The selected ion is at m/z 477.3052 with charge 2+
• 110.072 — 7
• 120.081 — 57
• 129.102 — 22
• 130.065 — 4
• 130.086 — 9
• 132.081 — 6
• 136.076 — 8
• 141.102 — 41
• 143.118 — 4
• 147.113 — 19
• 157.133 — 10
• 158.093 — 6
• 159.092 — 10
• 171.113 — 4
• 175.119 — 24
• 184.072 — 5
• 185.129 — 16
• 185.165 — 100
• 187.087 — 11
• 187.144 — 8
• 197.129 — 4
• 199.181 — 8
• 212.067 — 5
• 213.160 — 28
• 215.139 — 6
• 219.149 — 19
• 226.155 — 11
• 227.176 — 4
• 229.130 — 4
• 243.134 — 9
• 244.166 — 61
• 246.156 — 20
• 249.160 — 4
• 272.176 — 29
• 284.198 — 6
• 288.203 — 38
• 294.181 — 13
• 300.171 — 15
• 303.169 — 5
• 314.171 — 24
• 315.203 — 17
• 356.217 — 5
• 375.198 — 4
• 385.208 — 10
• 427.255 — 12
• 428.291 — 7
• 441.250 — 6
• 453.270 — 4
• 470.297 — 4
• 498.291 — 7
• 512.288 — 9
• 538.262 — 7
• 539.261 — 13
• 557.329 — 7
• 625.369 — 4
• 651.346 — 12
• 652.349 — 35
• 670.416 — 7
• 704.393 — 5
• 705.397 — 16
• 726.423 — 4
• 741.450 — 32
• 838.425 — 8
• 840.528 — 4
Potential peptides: {"LVALELAPK": "99%"}
Formula: C45H80N10O12
Precursor mass error: +0.1 ppm
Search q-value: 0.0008
Identified fragments:
• 110.072 — 7 "none"
• 120.081 — 57 "none"
• 129.102 — 22 "y1-H2O"
• 130.065 — 4 "none"
• 130.086 — 9 "y1-NH3"
• 132.081 — 6 "none"
• 136.076 — 8 "none"
• 141.102 — 41 "none"
• 143.118 — 4 "none"
• 147.113 — 19 "y1"
• 157.133 — 10 "none"
• 158.093 — 6 "none"
• 159.092 — 10 "none"
• 171.113 — 4 "none"
• 175.119 — 24 "none"
• 184.072 — 5 "none"
• 185.129 — 16 "none"
• 185.165 — 100 "a2"
• 187.087 — 11 "none"
• 187.144 — 8 "none"
• 197.129 — 4 "none"
• 199.181 — 8 "none"
• 212.067 — 5 "none"
• 213.160 — 28 "b2"
• 215.139 — 6 "none"
• 219.149 — 19 "none"
• 226.155 — 11 "y2-H2O"
• 227.176 — 4 "none"
• 229.130 — 4 "none"
• 243.134 — 9 "none"
• 244.166 — 61 "y2"
• 246.156 — 20 "none"
• 249.160 — 4 "none"
• 272.176 — 29 "none"
• 284.198 — 6 "b3"
• 288.203 — 38 "none"
• 294.181 — 13 "none"
• 300.171 — 15 "none"
• 303.169 — 5 "none"
• 314.171 — 24 "internal-ALE"
• 315.203 — 17 "y3"
• 356.217 — 5 "internal-LEL"
• 375.198 — 4 "none"
• 385.208 — 10 "none"
• 427.255 — 12 "internal-ALEL"
• 428.291 — 7 "y4"
• 441.250 — 6 "none"
• 453.270 — 4 "none"
• 470.297 — 4 "none"
• 498.291 — 7 "none"
• 512.288 — 9 "none"
• 538.262 — 7 "none"
• 539.261 — 13 "none"
• 557.329 — 7 "y5"
• 625.369 — 4 "none"
• 651.346 — 12 "none"
• 652.349 — 35 "none"
• 670.416 — 7 "y6"
• 704.393 — 5 "none"
• 705.397 — 16 "none"
• 726.423 — 4 "none"
• 741.450 — 32 "y7"
• 838.425 — 8 "none"
• 840.528 — 4 "none"

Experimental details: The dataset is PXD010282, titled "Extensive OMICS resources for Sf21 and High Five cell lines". Species in the dataset: Spodoptera frugiperda and Trichoplusia ni. Conditions of this sample: strain: Sf21; material: cells; extract: tryptic peptides, high pH reversed-phase prefractionated; method: MaxQuant Andromeda peak list, HCD FTMS. Cleaved with trypsin. Multiply charged fragments may be listed at their singly charged m/z, since the data were charge-deconvoluted.